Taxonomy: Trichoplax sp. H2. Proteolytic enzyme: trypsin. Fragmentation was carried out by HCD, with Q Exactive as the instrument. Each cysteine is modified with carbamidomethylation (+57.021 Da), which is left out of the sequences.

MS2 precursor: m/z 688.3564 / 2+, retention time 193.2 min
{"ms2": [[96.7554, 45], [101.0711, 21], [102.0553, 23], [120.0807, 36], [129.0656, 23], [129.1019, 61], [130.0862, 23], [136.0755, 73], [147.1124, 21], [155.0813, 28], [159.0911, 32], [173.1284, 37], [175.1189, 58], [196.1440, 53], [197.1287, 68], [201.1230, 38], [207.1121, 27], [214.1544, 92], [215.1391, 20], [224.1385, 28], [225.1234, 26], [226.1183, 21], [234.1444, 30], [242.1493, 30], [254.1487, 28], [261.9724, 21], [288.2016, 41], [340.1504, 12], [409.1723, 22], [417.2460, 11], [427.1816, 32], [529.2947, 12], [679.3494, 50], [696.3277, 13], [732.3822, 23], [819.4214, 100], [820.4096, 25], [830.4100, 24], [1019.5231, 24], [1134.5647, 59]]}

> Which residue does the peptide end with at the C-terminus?
Arginine [R].

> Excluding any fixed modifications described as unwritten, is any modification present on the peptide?
None to report.

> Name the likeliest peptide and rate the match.
QIDSISSLDEIR, probability 0.99

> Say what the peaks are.
819.4214: y7; 214.1544: a2; 1134.5647: y10; 175.1189: y1; 679.3494: prec-18^2; 288.2016: y2; 201.1230: internal SI; 173.1284: internal SI-28; 427.1816: b4-17; 242.1493: b2; 224.1385: b2-18; 225.1234: b2-17; 1019.5231: y9; 102.0553: imm(E); 732.3822: y6; 101.0711: a1; 340.1504: b3-17; 417.2460: y3

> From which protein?
UDP-glucose:glycoprotein glucosyltransferase 1 (TRIADDRAFT_52234, B3RM47, Trichoplax adhaerens), residues 807 to 818.

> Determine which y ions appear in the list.
y1, y2, y3, y6, y7, y9 and y10.

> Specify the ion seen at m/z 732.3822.
m/z 732.3822 represents y6, namely the last 6 residues (SLDEIR), charge 1+.